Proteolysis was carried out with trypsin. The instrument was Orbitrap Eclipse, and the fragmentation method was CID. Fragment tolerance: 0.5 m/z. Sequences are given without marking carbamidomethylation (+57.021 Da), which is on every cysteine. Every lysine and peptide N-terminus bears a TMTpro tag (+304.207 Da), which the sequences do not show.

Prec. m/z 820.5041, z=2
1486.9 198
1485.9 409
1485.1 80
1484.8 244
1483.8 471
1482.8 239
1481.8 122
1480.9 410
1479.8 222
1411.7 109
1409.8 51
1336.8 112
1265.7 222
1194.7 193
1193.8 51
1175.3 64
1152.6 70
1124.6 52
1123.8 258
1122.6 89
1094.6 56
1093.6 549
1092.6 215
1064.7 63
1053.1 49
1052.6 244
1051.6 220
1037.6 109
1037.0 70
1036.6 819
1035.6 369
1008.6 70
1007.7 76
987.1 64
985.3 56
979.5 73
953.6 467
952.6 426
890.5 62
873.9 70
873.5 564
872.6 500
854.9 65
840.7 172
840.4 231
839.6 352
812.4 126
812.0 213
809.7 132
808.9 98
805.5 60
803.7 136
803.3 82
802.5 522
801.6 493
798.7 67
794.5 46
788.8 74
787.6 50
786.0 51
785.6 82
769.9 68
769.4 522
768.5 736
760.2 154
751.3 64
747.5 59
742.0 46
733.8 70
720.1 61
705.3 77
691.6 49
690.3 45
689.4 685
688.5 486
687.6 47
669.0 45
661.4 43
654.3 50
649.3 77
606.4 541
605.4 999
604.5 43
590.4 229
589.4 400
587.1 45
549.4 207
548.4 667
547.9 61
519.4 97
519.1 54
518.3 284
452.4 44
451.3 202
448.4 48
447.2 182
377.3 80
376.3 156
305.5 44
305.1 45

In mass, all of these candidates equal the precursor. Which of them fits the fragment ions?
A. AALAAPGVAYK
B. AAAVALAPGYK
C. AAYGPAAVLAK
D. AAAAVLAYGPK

Answer: D
Totals of matched b and y ions: 4 for A, 12 for B, 5 for C and 18 for D.

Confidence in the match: 0.99
Peak identities: 376.3 [b1], 447.2 [b2], 448.4 [b2 13C], 451.3 [y1], 452.4 [y1 13C], 518.3 [b3], 548.4 [y2], 549.4 [y2 13C], 589.4 [b4], 605.4 [y3], 688.5 [b5], 768.5 [y4], 801.6 [b6], 839.6 [y5], 872.6 [b7], 952.6 [y6], 1007.7 [a8], 1035.6 [b8], 1051.6 [y7], 1064.7 [a9], 1092.6 [b9], 1122.6 [y8], 1193.8 [y9]